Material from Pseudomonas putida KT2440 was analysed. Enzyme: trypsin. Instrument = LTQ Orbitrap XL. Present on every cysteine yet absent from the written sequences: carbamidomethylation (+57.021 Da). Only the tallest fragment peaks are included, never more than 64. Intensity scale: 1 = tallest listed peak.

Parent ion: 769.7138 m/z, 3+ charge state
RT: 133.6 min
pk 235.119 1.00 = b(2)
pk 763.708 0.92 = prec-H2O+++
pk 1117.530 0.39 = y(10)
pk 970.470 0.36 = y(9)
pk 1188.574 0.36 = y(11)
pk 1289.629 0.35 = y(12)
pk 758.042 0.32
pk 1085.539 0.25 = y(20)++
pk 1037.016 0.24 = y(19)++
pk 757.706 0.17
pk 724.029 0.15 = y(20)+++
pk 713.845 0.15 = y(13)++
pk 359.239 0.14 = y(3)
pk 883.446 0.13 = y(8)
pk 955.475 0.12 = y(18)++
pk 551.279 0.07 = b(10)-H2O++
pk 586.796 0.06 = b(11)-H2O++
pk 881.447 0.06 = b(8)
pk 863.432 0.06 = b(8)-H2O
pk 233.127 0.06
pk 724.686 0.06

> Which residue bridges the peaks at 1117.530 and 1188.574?
The gap amounts to 71.044; the matching residue is alanine (A) at residue mass 71.037.

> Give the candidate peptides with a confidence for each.
#1 HPYVGDLVHTAFSGSHQDAIR, probability 99%